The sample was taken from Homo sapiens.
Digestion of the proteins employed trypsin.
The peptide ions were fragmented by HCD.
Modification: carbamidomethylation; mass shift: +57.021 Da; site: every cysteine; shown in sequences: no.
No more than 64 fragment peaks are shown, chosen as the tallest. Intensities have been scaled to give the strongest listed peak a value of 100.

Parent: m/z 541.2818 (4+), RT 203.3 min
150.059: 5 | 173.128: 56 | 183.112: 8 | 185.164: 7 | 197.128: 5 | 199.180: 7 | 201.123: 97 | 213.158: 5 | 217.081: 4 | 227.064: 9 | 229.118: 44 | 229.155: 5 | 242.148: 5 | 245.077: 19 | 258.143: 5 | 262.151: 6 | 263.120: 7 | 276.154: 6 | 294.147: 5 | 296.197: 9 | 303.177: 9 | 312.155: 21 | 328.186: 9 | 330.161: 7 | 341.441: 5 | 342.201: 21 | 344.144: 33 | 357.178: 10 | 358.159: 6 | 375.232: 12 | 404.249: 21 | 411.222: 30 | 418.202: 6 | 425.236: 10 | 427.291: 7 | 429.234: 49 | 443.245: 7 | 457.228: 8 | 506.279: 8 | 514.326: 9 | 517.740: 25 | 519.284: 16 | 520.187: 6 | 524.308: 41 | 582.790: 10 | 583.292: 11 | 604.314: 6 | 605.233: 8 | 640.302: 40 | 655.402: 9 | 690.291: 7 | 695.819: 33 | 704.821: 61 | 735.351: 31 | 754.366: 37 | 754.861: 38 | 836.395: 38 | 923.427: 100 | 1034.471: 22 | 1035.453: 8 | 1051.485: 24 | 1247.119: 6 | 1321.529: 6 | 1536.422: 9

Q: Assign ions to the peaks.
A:
173.128  a2
183.112  b2-H2O
185.164  internal VL-CO
201.123  b2
213.158  internal VL
217.081  internal SE
227.064  internal ED-H2O
229.118  internal LD
242.148  internal LQ
245.077  internal ED
258.143  y2-H2O
276.154  y2
296.197  b3-H2O
328.186  internal VLD
342.201  internal LDL
344.144  internal VED
357.178  internal DLQ
358.159  internal EDL
404.249  y3
411.222  b4-H2O
429.234  b4
457.228  internal IVED
517.740  y9-NH3^2
524.308  b5-H2O
582.790  y10^2
583.292  y10^2 iso1
640.302  y11^2
655.402  b6
695.819  y12-H2O^2
704.821  y12^2
735.351  y6
754.366  y13^2
754.861  y13^2 iso1
836.395  y7
923.427  y8
1034.471  y9-NH3
1051.485  y9

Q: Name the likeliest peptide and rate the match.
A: TVLDLIVEDLQSTSEDKEK
Match probability: 0.99

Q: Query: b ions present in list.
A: b2, b4 and b6.